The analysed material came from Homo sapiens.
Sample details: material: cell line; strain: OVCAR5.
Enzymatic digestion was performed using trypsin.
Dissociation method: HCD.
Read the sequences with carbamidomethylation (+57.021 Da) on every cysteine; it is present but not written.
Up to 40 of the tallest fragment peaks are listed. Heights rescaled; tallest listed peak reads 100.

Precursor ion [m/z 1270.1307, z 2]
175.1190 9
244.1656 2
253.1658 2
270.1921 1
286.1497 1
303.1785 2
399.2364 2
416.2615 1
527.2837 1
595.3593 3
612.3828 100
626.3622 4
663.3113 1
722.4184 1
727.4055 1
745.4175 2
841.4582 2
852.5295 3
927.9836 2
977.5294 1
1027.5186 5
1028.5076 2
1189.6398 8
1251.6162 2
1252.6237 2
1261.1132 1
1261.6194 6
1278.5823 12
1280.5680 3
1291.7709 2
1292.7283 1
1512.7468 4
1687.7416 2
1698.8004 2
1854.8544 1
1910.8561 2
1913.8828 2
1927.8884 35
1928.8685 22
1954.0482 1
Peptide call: LRNIELICQENEGENDPVLQR (confidence 99%)
Modifications: only the fixed ones; Molecular formula: C105H175N33O38S; Calculated monoisotopic mass: 2538.2496 Da; Precursor mass error: -1.1 ppm; Intensity explained: 75%; Protein: Microtubule-associated protein RP/EB family member 1 (MAPRE1, Q15691); Position in protein: 221-241; Protein's organism: Homo sapiens; Neutral mass: 2538.247 Da; Residues the ladder does not order: L1-R2, N3-E5, C8-E12, G13-E14, P17-V18
Annotated peaks: 175.1190 [y1], 303.1785 [y2], 416.2615 [y3], 612.3828 [y5], 727.4055 [y6], 841.4582 [y7], 1027.5186 [y9], 1687.7416 [y14], 1913.8828 [y16], 270.1921 [b2], 626.3622 [b5], 852.5295 [b7], 1512.7468 [b12], 1698.8004 [b14], 1927.8884 [b16], 286.1497 [y2-NH3], 399.2364 [y3-NH3], 595.3593 [y5-NH3], 253.1658 [b2-NH3], 722.4184 [b6-NH3], 1252.6237 [b10-NH3], 1910.8561 [b16-NH3], 1261.1132 [precursor-H2O(2+)], 1261.6194 [precursor-NH3(2+)]